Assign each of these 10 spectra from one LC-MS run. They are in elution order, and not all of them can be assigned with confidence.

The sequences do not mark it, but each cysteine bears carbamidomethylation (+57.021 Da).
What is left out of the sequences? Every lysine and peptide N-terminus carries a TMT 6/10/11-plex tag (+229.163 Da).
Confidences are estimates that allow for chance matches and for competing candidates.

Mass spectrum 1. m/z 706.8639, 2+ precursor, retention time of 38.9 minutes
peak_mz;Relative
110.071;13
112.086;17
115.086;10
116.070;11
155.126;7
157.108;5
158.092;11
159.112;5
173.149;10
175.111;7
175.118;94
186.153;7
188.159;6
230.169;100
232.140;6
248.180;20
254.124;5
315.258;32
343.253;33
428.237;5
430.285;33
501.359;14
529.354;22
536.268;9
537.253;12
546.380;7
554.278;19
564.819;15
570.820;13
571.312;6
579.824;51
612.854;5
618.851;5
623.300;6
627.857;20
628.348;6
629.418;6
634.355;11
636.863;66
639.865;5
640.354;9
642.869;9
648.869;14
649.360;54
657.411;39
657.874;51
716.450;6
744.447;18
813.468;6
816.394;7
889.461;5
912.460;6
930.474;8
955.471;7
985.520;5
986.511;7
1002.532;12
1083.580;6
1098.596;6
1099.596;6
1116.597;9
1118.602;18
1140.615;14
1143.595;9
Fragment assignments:
y1 +R 175.12
b1 +L 343.25
b2 +S 430.29
b3 +V 529.35
b4 +Q 657.41
b5 +S 744.45
y1-H2O 157.11
y1-NH3 158.09
y3-NH3 428.24
b6-H3PO4 813.47
b9-H3PO4^2 570.82
a1 315.26
a3 501.36
a4 629.42
a5 716.45
precursor-H3PO4^2 657.87
imm(R-NH3) 112.09
whole tag 230.17
Proposed sequence: LSVQSS[Phospho]GNRR (highly likely)
Chemical formula: C51[13C]4H99N19[15N]O21P
Calculated mass: 1411.7136 Da
Bond coverage: 6 of 9
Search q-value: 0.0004
Order not shown by the fragments: S6-R9

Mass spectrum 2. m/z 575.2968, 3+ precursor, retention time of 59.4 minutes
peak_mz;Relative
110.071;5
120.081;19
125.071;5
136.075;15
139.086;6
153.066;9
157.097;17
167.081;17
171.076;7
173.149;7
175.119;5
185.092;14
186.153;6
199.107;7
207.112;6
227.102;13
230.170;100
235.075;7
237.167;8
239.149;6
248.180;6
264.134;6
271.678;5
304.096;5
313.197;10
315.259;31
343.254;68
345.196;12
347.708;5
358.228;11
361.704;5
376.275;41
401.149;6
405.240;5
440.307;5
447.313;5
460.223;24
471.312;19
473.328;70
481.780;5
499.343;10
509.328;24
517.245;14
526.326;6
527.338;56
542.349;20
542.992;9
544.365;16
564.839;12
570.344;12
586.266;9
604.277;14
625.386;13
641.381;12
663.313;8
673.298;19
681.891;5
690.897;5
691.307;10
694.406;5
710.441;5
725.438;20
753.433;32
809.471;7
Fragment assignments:
y1 +K 376.28
y2 +P 473.33
y2^2 237.17
b1 +L 343.25
b2 +P 440.31
b3 +S 527.34
b5 +PE 753.43
y3-H3PO4 542.35
y3-H3PO4^2 271.68
y4-H3PO4^2 345.20
b3-H2O 509.33
a1 315.26
a3 499.34
a5 725.44
internal PS-CO 157.10
internal PS-H2O 167.08
internal PS 185.09
internal PE-CO 199.11
internal PE 227.10
internal SM[Oxidation] 235.08
whole tag 230.17
Proposed sequence: LPSPEPSM[Oxidation]S[Phospho]PK (almost certain)
Chemical formula: C67[13C]8H125N14[15N]2O25PS
Calculated mass: 1722.8669 Da
Bond coverage: 6 of 10
Order not shown by the fragments: P4-E5, P6-S9

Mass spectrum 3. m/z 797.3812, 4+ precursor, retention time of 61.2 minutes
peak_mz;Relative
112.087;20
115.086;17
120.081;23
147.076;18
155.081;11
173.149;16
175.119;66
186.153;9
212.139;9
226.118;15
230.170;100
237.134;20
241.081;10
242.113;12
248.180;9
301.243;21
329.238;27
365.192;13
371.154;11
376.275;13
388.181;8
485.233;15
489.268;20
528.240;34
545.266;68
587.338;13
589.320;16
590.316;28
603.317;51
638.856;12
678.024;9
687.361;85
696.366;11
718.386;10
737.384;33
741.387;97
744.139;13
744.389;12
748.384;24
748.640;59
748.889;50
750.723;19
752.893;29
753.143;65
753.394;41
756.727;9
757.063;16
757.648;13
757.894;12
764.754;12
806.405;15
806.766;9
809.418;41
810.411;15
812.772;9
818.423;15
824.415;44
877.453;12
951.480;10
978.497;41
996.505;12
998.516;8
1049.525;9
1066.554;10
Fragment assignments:
y1 +R 175.12
y5 545.27
y7 +PV 741.39
b1 +V 329.24
b2 +C 489.27
b3 +T 590.32
b4 +F 737.38
b5 +S 824.42
b7 +PQ 1049.53
b8^2 +R 603.32
y5-NH3 528.24
y8-H3PO4 810.41
y10-H3PO4 978.50
y16-H3PO4^2 809.42
b5-H2O 806.41
b10-H3PO4^2 687.36
a1 301.24
internal PG 155.08
internal PQ 226.12
internal PGS 242.11
internal PGSE 371.15
imm(R-NH3) 112.09
imm(F) 120.08
whole tag 230.17
Proposed sequence: VCTFSPQRVS[Phospho]PTTSPRPAS[Phospho]PVPGSER (highly likely); alternatively VCTFSPQRVS[Phospho]PTTS[Phospho]PRPASPVPGSER (less likely)
The fragments leave the site open.
Chemical formula: C127[13C]4H215N38[15N]O47P2S
Calculated mass: 3185.4933 Da
Bond coverage: 10 of 25
Order not shown by the fragments: P6-Q7, V9-S19, P20-V21, P22-E25

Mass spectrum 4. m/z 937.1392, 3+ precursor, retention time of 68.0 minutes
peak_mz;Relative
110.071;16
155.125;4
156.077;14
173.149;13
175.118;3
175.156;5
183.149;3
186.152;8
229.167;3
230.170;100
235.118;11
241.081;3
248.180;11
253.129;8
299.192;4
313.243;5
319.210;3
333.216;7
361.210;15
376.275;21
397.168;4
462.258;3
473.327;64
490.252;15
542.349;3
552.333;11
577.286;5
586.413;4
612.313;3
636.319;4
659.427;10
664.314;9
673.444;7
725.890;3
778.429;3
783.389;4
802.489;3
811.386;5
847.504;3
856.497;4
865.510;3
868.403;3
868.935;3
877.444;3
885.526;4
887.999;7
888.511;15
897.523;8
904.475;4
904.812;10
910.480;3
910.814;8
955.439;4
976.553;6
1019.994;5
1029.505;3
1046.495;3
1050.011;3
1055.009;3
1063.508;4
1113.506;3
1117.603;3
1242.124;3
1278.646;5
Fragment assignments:
y1 +K 376.28
y2 +P 473.33
y3 +L 586.41
y4 +S 673.44
y5 +E 802.49
y7 +SS 976.55
y12^2 888.00
b1 +M 361.21
b2 +E 490.25
b3 +S 577.29
b4 +S 664.31
b5 +F 811.39
b6 +G 868.40
b15-H3PO4^2 1019.99
b16-H3PO4^2 1063.51
a1 333.22
a2 462.26
a4 636.32
a5 783.39
precursor-H3PO4^3 904.48
internal PSK 542.35
whole tag 230.17
precursor-H3PO4^3 M+1 904.81
Proposed sequence: MESSFGS[Phospho]PSKQESSESLPK (about even); alternatively MESSFGSPS[Phospho]KQESSESLPK (less likely); alternatively MESSFGSPSKQES[Phospho]SESLPK (less likely); alternatively MESSFGSPSKQESS[Phospho]ESLPK (less likely)
The fragments leave the site open.

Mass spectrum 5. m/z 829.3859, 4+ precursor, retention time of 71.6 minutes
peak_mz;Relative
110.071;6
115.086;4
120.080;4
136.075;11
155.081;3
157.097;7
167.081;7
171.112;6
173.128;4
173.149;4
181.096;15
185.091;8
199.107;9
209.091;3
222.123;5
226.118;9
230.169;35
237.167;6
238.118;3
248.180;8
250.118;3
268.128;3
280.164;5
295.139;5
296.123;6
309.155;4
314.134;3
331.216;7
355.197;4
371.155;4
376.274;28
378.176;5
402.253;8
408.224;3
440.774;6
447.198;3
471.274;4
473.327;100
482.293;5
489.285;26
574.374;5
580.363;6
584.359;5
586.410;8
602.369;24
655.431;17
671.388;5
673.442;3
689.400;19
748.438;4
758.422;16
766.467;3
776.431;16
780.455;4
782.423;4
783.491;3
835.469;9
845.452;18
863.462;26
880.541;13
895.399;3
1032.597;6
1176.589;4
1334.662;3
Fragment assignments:
y1 +K 376.27
y2 +P 473.33
y2^2 237.17
y3 +L 586.41
b1 +T 331.22
b2 +A 402.25
b3 +S 489.29
b4 +I 602.37
b5 +S 689.40
b6 +S 776.43
b7 +S 863.46
b10 +PSE 1176.59
b12 +GT 1334.66
y4-H3PO4 655.43
y5-H3PO4 783.49
y6-H3PO4 880.54
y6-H3PO4^2 440.77
b3-H2O 471.27
b4-H2O 584.36
b5-H2O 671.39
b6-H2O 758.42
b7-H2O 845.45
a4 574.37
a6 748.44
a7 835.47
internal VG 157.10
internal SP-H2O 167.08
internal TP-CO 171.11
internal TP-H2O 181.10
internal SP 185.09
internal TP 199.11
internal PQ 226.12
internal PSE-H2O 296.12
internal PSE 314.13
internal PTVG 355.20
internal PSEG 371.16
imm(Y) 136.08
whole tag 230.17
Proposed sequence: TASISSSPSEGTPTVGSYGCT[Phospho]PQS[Phospho]LPK (about even); alternatively TASISSSPSEGTPTVGS[Phospho]YGCTPQS[Phospho]LPK (less likely); alternatively TASISSSPSEGTPTVGSY[Phospho]GCTPQS[Phospho]LPK (less likely); alternatively TASISSSPSEGTPT[Phospho]VGSYGCTPQS[Phospho]LPK (less likely)
The fragments leave the site open.

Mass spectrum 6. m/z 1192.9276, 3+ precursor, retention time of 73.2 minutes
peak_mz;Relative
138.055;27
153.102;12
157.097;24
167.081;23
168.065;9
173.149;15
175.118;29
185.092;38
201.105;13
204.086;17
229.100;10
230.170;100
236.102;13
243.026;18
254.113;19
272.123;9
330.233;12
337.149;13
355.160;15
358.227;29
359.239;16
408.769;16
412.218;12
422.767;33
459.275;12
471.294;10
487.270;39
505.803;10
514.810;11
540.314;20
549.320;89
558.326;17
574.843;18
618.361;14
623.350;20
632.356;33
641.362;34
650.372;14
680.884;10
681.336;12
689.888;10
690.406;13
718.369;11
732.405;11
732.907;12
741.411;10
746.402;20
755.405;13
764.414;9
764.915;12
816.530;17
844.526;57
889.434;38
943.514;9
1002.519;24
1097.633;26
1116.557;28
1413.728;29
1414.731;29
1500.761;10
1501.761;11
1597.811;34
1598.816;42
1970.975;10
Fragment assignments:
y1 +R 175.12
y3 +AI 359.24
y6 +TEE 718.37
y8 +GN 889.43
y9 +L 1002.52
y10 +N 1116.56
y13 +PSL 1413.73
y14 +S 1500.76
y15 +P 1597.81
b1 +Q 358.23
b2 +E 487.27
b3 +K 844.53
b3^2 422.77
b4^2 +P 471.29
b5^2 +S 514.81
b5-H2O^2 505.80
b6-H3PO4 1097.63
b6-H3PO4^2 549.32
b8-H3PO4^2 641.36
b9-H3PO4^2 689.89
b10-H3PO4^2 755.41
a1 330.23
a2 459.28
a3 816.53
internal PS-CO 157.10
internal PS-H2O 167.08
internal PS 185.09
internal PM-CO 201.11
internal PM 229.10
internal PSS-H2O 254.11
internal PSS 272.12
internal PSLN 412.22
whole tag 230.17
y13 M+1 1414.73
y14 M+1 1501.76
y15 M+1 1598.82
Proposed sequence: QEKPSS[Phospho]PSPMPSSTPSPSLNLGNTEEAIR (about even); alternatively QEKPS[Phospho]SPSPMPSSTPSPSLNLGNTEEAIR (less likely); alternatively QEKPSSPS[Phospho]PMPSSTPSPSLNLGNTEEAIR (less likely)
The fragments leave the site open.

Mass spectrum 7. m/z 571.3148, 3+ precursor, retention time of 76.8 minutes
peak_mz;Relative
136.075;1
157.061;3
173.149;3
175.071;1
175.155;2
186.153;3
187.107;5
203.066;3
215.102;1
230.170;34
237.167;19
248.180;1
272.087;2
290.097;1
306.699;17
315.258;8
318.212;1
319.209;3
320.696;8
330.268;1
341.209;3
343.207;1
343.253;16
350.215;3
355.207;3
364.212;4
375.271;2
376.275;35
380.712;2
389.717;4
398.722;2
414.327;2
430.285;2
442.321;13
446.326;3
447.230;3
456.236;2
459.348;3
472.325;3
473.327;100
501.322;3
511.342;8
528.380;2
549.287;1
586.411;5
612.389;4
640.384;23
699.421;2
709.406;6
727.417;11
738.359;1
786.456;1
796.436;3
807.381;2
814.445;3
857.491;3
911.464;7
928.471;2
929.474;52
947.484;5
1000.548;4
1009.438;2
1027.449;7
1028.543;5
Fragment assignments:
y1 +K 376.28
y2 +P 473.33
y2^2 237.17
y3 +L 586.41
b1 +L 343.25
b2 +V 442.32
b4 +S[Phospho]E 738.36
b7 +SSD 1027.45
b3-H3PO4 511.34
b4-H3PO4 640.38
b5-H3PO4 727.42
b5-H2O 807.38
b6-H3PO4 814.45
b7-H3PO4 929.47
b7-H2O 1009.44
b8-H3PO4 1028.54
a1 315.26
a2 414.33
internal SS-H2O 157.06
internal SS 175.07
internal DV-CO 187.11
internal SD 203.07
internal DV 215.10
internal SSD-H2O 272.09
internal SSD 290.10
whole tag 230.17
Proposed sequence: LVS[Phospho]ESSDVLPK (almost certain)
Chemical formula: C67[13C]8H129N14[15N]2O26P
Calculated mass: 1710.9211 Da
Bond coverage: 7 of 10
Order not shown by the fragments: S3-E4, S5-D7

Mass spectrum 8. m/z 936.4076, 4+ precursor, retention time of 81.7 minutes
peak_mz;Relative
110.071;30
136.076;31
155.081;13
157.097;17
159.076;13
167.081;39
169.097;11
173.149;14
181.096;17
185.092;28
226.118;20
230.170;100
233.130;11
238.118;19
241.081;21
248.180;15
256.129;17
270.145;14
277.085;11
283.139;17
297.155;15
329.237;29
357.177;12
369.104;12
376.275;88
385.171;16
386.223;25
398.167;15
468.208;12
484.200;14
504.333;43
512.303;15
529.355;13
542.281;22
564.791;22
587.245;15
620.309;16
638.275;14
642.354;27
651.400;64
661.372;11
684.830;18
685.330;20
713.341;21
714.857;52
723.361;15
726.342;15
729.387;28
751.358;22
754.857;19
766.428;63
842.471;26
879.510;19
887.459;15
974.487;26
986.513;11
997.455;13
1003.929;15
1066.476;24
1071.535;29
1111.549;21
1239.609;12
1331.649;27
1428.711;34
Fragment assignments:
y1 +K 376.28
y2 +Q 504.33
y3 +F 651.40
y4 +D 766.43
y5 +I 879.51
b1 +V 329.24
b3 +LS 529.36
b7 974.49
b8 +H 1111.55
b9 +Q 1239.61
b9^2 620.31
b10^2 +E 684.83
b11^2 +G 713.34
b12-H3PO4^2 754.86
internal PSA-H2O 238.12
internal PSA 256.13
internal PSAE 385.17
imm(H) 110.07
whole tag 230.17
b10^2 M+1 685.33
Proposed sequence: VLSGNCNHQEGT[Phospho]SS[Phospho]DDELPSAEM[Oxidation]IDFQK (less likely); alternatively VLSGNCNHQEGT[Phospho]SSDDELPS[Phospho]AEM[Oxidation]IDFQK (less likely); alternatively VLSGNCNHQEGT[Phospho]S[Phospho]SDDELPSAEM[Oxidation]IDFQK (less likely); alternatively VLSGNCNHQEGTS[Phospho]S[Phospho]DDELPSAEM[Oxidation]IDFQK (less likely)
The fragments leave the site open.

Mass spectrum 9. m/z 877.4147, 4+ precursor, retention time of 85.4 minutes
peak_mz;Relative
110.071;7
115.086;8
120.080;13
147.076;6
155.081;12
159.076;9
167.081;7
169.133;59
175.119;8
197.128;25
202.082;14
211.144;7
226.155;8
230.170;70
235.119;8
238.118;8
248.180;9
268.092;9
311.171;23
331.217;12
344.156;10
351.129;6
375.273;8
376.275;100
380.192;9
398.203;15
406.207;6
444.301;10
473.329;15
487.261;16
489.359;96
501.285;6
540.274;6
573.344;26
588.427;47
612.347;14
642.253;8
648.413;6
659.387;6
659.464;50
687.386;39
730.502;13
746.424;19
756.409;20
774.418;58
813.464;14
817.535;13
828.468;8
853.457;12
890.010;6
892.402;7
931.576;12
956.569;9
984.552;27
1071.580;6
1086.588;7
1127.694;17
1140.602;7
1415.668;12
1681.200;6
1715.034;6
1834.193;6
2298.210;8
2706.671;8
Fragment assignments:
y1 +K 376.28
y2 +L 489.36
y3 +V 588.43
y4 +A 659.46
y5 +A 730.50
y6 +S 817.54
y7 +N 931.58
y9 +PV 1127.69
b1 +T 331.22
b2 +L 444.30
b3 +E 573.34
b4 +N 687.39
b5 +S 774.42
b7 +PI 984.55
b8 +S 1071.58
b5-H2O 756.41
b6-H2O 853.46
b9-H3PO4 1140.60
b11-H3PO4 1415.67
a4 659.39
a5 746.42
internal GP 155.08
internal SA 159.08
internal PV-CO 169.13
internal PV 197.13
internal NS 202.08
internal PI 211.14
internal PVN 311.17
internal NSAA 344.16
internal PVNS 398.20
internal PVNSAA 540.27
whole tag 230.17
Proposed sequence: TLENSPISS[Phospho]CDTS[Phospho]DTEGPVPVNSAAVLK (less likely); alternatively TLENSPISS[Phospho]CDTSDT[Phospho]EGPVPVNSAAVLK (less likely); alternatively TLENSPISS[Phospho]CDT[Phospho]SDTEGPVPVNSAAVLK (less likely)
The fragments leave the site open.

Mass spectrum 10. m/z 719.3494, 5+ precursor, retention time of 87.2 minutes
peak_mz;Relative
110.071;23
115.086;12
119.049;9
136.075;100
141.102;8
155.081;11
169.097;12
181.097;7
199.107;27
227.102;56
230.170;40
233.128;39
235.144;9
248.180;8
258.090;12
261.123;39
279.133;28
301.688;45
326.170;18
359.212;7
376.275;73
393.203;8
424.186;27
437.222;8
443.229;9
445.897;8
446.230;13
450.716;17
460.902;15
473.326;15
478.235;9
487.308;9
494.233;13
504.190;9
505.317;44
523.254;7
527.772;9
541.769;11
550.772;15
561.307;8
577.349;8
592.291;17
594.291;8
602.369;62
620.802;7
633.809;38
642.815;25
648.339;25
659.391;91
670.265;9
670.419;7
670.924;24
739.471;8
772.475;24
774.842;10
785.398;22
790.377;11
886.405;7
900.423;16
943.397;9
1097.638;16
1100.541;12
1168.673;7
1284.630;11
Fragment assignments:
y1 +K 376.28
y2 +E 505.32
y3 +P 602.37
y3^2 301.69
y4 +G 659.39
y5 +L 772.48
y8 +PEV 1097.64
y9 +A 1168.67
b1 +E 359.21
b3 +TT 561.31
b4 +S 648.34
b5 +H 785.40
b5^2 393.20
y2-H2O 487.31
b14-NH3^2 943.40
internal AP-CO 141.10
internal GP 155.08
internal AP 169.10
internal TP-H2O 181.10
internal TP 199.11
internal PE 227.10
internal PY-CO 233.13
internal PC 258.09
internal PY 261.12
internal PEV 326.17
internal PYY 424.19
internal PYYV 523.25
internal PYYVA 594.29
imm(H) 110.07
imm(Y) 136.08
whole tag 230.17
Proposed sequence: ETTSHNS[Phospho]LTTPCYTPYYVAPEVLGPEK (less likely); alternatively ETTSHNSLTT[Phospho]PCYTPYYVAPEVLGPEK (less likely); alternatively ETTSHNSLTTPCYT[Phospho]PYYVAPEVLGPEK (less likely); alternatively ETTSHNSLTTPCY[Phospho]TPYYVAPEVLGPEK (less likely)
The fragments leave the site open.

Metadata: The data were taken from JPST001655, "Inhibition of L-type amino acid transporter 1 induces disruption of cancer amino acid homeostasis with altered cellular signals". Species of origin: Homo sapiens. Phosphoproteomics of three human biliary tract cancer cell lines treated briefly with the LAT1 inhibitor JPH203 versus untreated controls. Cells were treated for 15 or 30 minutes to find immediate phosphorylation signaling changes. Sample conditions: material: biliary tract cancer cells; strain: KKU-100; time: 15 min; extract: Fe(III)-IMAC phosphopeptide enrichment. The sample was digested using trypsin. Instrument = Q Exactive.